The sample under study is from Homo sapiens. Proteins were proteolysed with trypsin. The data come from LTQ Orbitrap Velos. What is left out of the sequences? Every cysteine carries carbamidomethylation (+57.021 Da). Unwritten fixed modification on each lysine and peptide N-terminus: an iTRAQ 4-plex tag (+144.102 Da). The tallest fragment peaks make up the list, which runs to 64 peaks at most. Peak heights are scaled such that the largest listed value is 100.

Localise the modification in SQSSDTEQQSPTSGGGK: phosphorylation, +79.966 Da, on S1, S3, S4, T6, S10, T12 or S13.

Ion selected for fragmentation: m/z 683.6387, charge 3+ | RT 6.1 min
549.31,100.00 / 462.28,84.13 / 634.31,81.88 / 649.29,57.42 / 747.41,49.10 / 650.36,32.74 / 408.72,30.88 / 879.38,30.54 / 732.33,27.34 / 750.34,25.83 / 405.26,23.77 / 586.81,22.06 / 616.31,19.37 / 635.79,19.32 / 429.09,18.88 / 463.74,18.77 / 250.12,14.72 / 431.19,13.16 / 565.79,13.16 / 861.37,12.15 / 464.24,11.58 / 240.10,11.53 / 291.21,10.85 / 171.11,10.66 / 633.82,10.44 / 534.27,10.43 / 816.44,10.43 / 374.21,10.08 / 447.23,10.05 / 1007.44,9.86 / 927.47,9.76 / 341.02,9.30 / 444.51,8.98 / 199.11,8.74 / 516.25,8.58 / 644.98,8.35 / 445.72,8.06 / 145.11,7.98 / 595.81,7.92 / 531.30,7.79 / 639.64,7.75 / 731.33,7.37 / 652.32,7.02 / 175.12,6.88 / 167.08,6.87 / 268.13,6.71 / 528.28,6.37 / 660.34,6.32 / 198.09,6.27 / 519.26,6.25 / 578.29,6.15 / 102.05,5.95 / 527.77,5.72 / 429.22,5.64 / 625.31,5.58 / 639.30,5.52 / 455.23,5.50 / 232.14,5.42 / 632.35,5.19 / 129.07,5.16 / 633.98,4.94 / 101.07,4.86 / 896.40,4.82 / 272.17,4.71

Fits S10, not T12: y7 2+ at 374.21, y6 at 650.36 and y7 at 747.41. When tested against y5 at 549.31, y6 at 650.36 and y7 at 747.41, the placement at S10 holds and the placement at S13 does not. b6 at 750.34, b7 at 879.38 and b8 at 1007.44 can be matched with the modification on S10, but not with it on T6. site: S10 | peptide: SQSSDTEQQS[Phospho]PTSGGGK.

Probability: 0.99
Explained peaks:
101.07  Imm-Q
102.05  Imm-E
145.11  whole tag
171.11  internal PT-CO
199.11  internal PT
232.14  b1
291.21  y1
374.21  y7 2+
405.26  y3
408.72  y8-H3PO4 2+
429.22  b3-H2O
447.23  b3
462.28  y4
516.25  b4-H2O
531.30  y5-H2O
534.27  b4
549.31  y5
632.35  y6-H2O
649.29  b5
650.36  y6
732.33  b6-H2O
747.41  y7
750.34  b6
816.44  y8-H3PO4
861.37  b7-H2O
879.38  b7
896.40  y8-H2O
1007.44  b8